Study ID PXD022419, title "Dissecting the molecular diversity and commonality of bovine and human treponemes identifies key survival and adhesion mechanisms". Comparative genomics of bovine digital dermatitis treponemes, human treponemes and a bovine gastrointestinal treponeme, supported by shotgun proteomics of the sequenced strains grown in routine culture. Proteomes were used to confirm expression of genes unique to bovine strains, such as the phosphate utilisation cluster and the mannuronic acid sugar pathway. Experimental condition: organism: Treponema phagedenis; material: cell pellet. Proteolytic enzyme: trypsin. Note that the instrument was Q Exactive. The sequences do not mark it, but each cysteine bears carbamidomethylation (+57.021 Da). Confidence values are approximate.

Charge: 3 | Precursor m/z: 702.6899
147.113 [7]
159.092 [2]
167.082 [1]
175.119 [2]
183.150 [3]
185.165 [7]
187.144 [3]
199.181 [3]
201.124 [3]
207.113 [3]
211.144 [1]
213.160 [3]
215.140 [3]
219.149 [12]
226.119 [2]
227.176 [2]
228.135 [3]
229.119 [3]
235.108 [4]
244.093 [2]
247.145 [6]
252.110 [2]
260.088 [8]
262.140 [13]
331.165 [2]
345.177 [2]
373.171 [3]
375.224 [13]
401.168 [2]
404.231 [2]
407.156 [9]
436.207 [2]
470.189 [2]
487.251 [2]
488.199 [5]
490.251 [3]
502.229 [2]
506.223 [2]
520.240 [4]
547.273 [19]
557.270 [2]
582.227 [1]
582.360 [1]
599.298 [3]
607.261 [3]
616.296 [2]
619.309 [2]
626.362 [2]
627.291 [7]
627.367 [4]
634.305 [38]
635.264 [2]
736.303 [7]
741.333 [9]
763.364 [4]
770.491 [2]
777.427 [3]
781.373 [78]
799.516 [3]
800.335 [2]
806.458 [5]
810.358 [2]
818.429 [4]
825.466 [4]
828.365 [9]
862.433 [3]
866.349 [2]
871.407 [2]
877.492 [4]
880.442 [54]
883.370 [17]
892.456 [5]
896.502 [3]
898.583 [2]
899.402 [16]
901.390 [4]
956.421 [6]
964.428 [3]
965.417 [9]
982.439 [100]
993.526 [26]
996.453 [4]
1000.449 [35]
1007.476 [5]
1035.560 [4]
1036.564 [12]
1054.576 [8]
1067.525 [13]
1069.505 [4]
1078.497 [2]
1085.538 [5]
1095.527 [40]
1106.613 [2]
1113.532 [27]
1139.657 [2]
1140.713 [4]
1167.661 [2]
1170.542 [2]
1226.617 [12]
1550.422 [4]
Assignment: VFENHNSATIIVFSGDLDK
Confidence: almost certain
Chemical formula: C94H144N24O31
Theoretical neutral mass: 2105.0429 Da
Mass error: +2.3 ppm
Matched intensity: 75%
Cleavages seen: 15 of 18
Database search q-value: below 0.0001
Residues the ladder does not order: V1-F2, E3-H5
Fragment matches: 147.11 = y1, 185.17 = internal IV-CO, 187.14 = internal TI-CO, 199.18 = internal II-CO, 201.12 = internal DL-CO, 207.11 = internal FS-CO, 213.16 = internal IV, 215.14 = internal TI, 219.15 = a2, 227.18 = internal II, 229.12 = internal DL, 235.11 = internal FS, 244.09 = internal EN, 247.15 = b2, 252.11 = internal NH, 260.09 = internal SGD, 262.14 = y2, 373.17 = internal SGDL, 375.22 = y3, 401.17 = internal GDLD, 407.16 = internal FSGD, 490.25 = y4, 547.27 = y5, 557.27 = b10(2+), 599.30 = a5, 616.30 = y6-H2O, 627.29 = b5, 634.31 = y6, 741.33 = b6, 763.36 = y7-H2O, 781.37 = y7, 810.36 = b7-H2O, 828.37 = b7, 862.43 = y8-H2O, 871.41 = a8, 880.44 = y8, 899.40 = b8, 982.44 = b9-H2O, 993.53 = y9, 1000.45 = b9, 1085.54 = a10, 1095.53 = b10-H2O, 1106.61 = y10, 1113.53 = b10, 1226.62 = b11